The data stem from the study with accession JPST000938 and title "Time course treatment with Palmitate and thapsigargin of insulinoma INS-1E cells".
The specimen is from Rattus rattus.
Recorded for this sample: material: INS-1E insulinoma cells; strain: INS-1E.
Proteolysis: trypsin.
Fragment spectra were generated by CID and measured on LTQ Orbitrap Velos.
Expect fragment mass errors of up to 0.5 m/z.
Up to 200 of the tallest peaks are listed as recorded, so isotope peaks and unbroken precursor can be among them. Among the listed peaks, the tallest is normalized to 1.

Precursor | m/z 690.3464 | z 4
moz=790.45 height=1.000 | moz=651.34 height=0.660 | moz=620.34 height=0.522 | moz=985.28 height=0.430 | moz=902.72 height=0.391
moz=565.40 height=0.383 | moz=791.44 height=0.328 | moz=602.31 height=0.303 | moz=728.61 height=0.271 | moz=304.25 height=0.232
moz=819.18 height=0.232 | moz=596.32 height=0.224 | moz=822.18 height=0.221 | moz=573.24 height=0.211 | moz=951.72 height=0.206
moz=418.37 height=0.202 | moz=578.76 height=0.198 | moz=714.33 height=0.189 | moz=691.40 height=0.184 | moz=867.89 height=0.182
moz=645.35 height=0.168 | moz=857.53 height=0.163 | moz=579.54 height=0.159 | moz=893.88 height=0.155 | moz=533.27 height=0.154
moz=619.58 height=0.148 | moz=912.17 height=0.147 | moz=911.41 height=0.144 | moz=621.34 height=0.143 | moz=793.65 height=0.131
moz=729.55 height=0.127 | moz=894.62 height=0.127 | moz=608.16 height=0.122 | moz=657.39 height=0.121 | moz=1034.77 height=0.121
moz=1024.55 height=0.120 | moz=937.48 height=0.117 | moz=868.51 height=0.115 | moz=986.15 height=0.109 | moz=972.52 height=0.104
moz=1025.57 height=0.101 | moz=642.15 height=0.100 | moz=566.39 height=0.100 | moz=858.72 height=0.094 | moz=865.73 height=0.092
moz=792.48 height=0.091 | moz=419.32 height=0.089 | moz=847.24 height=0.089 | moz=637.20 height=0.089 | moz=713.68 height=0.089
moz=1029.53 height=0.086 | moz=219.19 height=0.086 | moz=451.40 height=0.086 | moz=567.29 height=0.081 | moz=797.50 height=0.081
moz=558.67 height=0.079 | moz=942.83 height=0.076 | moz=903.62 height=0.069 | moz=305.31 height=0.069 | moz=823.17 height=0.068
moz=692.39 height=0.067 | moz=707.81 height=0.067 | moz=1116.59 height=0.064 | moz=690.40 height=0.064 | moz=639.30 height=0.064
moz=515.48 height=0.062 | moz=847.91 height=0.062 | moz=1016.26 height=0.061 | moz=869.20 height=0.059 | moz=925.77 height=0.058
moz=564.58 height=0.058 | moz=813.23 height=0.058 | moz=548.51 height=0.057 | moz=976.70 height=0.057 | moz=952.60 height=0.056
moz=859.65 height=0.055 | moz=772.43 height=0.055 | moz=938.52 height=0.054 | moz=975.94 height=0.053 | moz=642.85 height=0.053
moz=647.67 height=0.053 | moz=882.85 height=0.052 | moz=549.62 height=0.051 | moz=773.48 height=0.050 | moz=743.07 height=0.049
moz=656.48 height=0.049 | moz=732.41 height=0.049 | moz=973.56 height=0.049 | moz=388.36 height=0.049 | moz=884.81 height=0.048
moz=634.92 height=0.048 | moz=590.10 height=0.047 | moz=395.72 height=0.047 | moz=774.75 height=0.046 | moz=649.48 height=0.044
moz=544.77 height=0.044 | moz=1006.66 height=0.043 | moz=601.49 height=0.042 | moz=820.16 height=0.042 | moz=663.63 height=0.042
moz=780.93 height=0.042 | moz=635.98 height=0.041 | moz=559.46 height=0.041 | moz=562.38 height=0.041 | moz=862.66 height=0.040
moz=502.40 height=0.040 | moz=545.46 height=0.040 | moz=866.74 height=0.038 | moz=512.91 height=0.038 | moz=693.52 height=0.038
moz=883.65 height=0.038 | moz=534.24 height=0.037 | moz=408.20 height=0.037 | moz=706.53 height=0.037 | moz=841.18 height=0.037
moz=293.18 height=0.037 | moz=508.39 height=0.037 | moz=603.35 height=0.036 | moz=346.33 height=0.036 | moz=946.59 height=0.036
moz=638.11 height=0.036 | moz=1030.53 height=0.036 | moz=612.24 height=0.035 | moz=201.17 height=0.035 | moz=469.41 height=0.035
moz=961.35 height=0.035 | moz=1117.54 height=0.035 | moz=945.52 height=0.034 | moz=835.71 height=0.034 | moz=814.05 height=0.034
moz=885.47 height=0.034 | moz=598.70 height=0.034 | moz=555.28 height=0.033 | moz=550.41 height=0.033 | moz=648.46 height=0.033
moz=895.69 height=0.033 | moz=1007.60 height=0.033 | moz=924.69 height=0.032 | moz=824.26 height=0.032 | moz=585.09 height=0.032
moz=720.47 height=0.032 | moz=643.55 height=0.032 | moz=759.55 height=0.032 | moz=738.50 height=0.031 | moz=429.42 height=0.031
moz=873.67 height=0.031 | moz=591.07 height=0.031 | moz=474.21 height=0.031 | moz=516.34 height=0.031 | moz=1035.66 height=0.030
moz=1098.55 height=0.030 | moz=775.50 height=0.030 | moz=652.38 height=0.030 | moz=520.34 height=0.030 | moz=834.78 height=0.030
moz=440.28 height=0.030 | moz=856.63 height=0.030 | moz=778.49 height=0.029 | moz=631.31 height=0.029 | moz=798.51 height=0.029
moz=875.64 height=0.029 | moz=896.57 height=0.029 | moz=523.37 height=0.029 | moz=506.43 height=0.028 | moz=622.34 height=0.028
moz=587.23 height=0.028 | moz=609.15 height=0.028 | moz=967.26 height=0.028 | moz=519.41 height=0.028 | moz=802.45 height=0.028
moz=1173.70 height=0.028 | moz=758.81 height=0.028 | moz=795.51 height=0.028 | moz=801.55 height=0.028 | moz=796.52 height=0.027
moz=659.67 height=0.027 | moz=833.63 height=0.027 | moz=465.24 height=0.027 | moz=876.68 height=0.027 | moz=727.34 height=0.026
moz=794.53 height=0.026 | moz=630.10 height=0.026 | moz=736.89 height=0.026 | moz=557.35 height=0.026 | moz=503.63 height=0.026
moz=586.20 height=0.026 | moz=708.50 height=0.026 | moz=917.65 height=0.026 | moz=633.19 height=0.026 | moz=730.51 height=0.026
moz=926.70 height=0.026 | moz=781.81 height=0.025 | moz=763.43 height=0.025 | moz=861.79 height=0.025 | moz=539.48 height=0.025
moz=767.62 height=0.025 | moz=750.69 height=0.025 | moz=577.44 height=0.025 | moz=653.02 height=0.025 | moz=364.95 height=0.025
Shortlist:
- (itraq8)-LFYEDGSGEK(itraq8)SFVASNDER (confidence 0.99)
Elemental formula: C107[13C]14H184N30[15N]2O41
Theoretical neutral mass: 2757.3707 Da
Share of listed intensity explained: 44%
Backbone bonds with an ion: 15 of 18
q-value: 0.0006
Observed mass: 2757.356 Da
Stretches of unproven order: Y3-E4, N16-D17, E18-R19
Peak assignments:
  790.45 y7
  651.34 b9^2
  620.34 y5
  985.28 b12^2
  902.72 b11-18^2
  565.40 b2
  791.44 y7 M+1
  602.31 y5-18
  304.25 y2
  822.18 y12^2
  951.72 y15^2
  418.37 b1
  867.89 b10^2
  857.53 b4
  893.88 y14^2
  533.27 y4
  911.41 b11^2
  621.34 y5 M+1
  793.65 y11^2
  1034.77 b13^2
  1024.55 y9
  937.48 y8
  972.52 b5
  566.39 b2 M+1
  858.72 b4 M+1
  865.73 y13^2
  1029.53 b6
  1116.59 b7
  938.52 y8 M+1
  973.56 b5 M+1
  534.24 y4 M+1
  1030.53 b6 M+1
  1117.54 b7 M+1
  1173.70 b8